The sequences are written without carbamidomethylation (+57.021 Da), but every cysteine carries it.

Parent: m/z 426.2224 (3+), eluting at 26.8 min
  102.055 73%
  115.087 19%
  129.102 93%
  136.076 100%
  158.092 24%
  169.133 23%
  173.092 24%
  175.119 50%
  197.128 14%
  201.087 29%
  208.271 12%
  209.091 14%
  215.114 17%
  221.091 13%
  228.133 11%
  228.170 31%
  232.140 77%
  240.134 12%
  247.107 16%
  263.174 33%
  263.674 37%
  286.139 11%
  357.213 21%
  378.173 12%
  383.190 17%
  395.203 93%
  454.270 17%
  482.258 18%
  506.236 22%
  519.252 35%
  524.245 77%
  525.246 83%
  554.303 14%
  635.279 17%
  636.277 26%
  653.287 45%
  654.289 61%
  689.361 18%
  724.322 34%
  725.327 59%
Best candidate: VKEPVAEEYGR - 0.99
Chemical formula: C56H89N15O19
Explained intensity: 63%
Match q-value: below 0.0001
Stretches of unproven order: V1-K2, P4-V5
Matched peaks: 136.076 [imm Y] | 395.203 [y3] | 525.246 [y9^2] | 524.245 [y4] | 232.140 [y2] | 102.055 [imm E] | 175.119 [y1] | 653.287 [y5] | 724.322 [y6] | 228.170 [b2] | 201.087 [internal-AE] | 158.092 [y1-17] | 173.092 [internal-AE-28] | 169.133 [internal-PV-28] | 506.236 [y4-18] | 357.213 [b3] | 635.279 [y5-18] | 215.114 [y2-17] | 197.128 [internal-PV] | 221.091 [internal-YG] | 378.173 [y3-17]

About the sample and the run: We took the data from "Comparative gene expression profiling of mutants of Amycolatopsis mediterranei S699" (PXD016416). Sample origin: Amycolatopsis mediterranei S699. Sample conditions: material: cells. The proteins had been digested by trypsin. The measurements were made on Q Exactive.